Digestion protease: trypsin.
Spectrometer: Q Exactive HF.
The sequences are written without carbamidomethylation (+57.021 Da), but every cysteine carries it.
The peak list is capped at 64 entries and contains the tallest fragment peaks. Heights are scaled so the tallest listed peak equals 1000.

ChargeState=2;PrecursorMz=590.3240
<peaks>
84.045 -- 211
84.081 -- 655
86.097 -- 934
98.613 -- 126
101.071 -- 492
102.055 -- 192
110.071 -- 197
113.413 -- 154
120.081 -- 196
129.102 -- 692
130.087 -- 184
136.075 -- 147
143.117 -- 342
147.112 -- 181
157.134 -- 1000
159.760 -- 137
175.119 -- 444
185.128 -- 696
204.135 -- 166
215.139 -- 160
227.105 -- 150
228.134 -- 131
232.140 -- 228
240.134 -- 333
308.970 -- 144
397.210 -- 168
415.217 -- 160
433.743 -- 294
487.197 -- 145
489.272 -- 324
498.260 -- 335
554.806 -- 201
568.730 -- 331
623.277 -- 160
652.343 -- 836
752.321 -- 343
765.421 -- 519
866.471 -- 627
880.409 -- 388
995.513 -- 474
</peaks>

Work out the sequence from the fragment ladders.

For the precursor at m/z 590.3240 in charge state 2+, the neutral mass is 1178.633 Da.

Series: y; read from: C-terminus; start: water plus a proton (19.018):
y1 175.119: +156.101 = R
y2 232.140: +57.021 = G
y4 489.272: +257.132 = tentatively A + W, or E + K, or R + T, order unknown
y5 652.343: +163.071 = Y
y6 765.421: +113.078 = L/I
y7 866.471: +101.050 = T
y8 995.513: +129.042 = E
Delta mass, final y ion to intact peptide (MH+): 184.13 = tentatively A + L/I, order unknown

Stepping through the b ions from the N-terminus, beginning from a proton (1.007):
b2 185.128: +184.121 = tentatively A + L/I, order unknown
b4 415.217: +230.089 = tentatively E + T, or M + V, order unknown

Sequence with mass gaps: (184.121 Da)ETLY(257.132 Da)GR. L is written for L/I.

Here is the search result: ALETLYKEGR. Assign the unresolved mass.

AL accounts for the 184.121 gap (calc. 184.121).
KE accounts for the 257.132 gap (calc. 257.138).
Its calculated mass is 1178.630 Da, and the precursor gives 1178.633.

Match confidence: 0.99
Annotated peaks:
175.119	y1
232.140	y2
489.272	y4
652.343	y5
765.421	y6
866.471	y7
433.743	y7++
995.513	y8
498.260	y8++
554.806	y9++
185.128	b2
415.217	b4
397.210	b4-H2O
157.134	a2
215.139	internal TL
84.045	immonium E-H2O
84.081	immonium K-NH3
86.097	immonium L/I
102.055	immonium E
136.075	immonium Y